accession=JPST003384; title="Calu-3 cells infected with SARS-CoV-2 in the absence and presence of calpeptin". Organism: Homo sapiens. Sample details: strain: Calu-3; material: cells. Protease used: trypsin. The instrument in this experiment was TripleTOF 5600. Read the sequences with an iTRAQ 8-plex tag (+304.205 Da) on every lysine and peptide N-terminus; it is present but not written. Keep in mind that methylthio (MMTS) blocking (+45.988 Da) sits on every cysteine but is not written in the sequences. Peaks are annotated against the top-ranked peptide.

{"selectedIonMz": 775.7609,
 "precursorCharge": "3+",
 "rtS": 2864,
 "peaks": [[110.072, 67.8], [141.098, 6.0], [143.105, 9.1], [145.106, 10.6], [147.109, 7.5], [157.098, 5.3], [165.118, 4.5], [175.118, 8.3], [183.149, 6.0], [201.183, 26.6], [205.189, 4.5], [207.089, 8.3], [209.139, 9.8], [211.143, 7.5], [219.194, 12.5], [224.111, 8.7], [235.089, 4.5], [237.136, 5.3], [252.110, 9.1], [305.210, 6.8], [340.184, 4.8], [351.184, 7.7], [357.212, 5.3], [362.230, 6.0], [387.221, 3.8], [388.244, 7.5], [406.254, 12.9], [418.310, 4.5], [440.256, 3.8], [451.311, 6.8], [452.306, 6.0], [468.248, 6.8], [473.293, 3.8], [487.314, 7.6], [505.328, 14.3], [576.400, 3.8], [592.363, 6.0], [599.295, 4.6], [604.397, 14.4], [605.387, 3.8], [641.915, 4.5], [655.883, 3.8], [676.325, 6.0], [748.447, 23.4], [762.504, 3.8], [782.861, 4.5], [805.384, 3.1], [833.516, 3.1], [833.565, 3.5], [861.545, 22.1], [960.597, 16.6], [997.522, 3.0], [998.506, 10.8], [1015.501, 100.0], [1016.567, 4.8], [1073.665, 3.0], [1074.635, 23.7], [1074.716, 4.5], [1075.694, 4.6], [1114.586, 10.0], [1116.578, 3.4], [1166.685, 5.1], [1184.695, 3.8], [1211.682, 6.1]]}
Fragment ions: 175.118: y1 | 676.325: y5 | 1015.501: y8 | 1114.586: y9 | 406.254: b1 | 505.328: b2 | 604.397: b3 | 748.447: b5 | 861.545: b6 | 960.597: b7 | 1074.635: b8 | 1211.682: b9 | 655.883: b10 2+ | 487.314: b2-H2O | 576.400: a3 | 183.149: internal PL-CO | 209.139: internal HV-CO | 211.143: internal PL | 237.136: internal HV | 252.110: internal NH | 340.184: internal PLE | 357.212: internal VSGL | 110.072: Imm-H | 305.210: intact tag
Call: TVVSGLVNHVPLEQMQNR (0.99)
Molecular formula: C93[13C]7H169N30[15N]O30S; Share of listed intensity explained: 62%; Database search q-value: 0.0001; Source protein: Aminoacyl tRNA synthase complex-interacting multifunctional protein 1 (AIMP1, Q12904); Protein positions: 188-205; Species: Homo sapiens; Precursor neutral mass: 2324.261 Da; Order not shown by the fragments: S4-G5, P11-E13, Q14-N17